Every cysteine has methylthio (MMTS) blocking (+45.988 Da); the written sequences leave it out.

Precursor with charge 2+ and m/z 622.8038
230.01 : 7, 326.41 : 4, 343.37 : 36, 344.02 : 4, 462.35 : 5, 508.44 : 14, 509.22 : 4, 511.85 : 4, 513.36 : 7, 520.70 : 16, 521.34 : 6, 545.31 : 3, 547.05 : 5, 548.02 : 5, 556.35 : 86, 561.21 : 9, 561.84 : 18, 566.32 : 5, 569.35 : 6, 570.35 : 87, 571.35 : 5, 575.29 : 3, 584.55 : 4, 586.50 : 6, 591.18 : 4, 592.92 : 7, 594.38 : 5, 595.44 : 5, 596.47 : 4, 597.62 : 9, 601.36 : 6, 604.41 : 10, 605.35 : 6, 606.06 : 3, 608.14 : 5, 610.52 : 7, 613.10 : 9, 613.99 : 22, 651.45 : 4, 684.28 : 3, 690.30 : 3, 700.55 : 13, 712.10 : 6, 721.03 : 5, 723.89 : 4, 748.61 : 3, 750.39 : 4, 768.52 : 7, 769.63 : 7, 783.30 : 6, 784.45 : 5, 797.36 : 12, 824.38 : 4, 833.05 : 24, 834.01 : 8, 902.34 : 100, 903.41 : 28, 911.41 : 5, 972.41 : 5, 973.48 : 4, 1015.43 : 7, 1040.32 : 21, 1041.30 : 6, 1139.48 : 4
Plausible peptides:
1) NDLPDDLKEVS, secure
Modified residues: none
Chemical formula: C52H85N13O22
Matched intensity: 45%
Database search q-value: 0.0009
Protein: Small EDRK-rich factor-like N-terminal domain-containing protein (BEMITA_LOCUS10593, A0A9P0AI22)
Position in protein: 68-78
Protein's organism: Bemisia tabaci
Matched peaks: 575.29: y5 | 690.30: y6 | 902.34: y8 | 1015.43: y9 | 508.44: y9++ | 230.01: b2 | 783.30: b7 | 911.41: b8 | 1040.32: b9 | 520.70: b9++ | 1139.48: b10 | 570.35: b10++ | 561.21: b10-H2O++ | 613.99: prec-H2O++ | 903.41: y8 isotope | 1041.30: b9 isotope

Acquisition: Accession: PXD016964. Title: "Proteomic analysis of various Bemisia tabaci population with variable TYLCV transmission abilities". Organism(s): Bemisia tabaci. Recorded for this sample: material: whole adult insects; medium: cotton seedlings. The proteins had been digested by trypsin. The mass spectrometer used for acquisition was LTQ Orbitrap Velos. Fragments were measured at unit resolution, so match them within 0.5 m/z.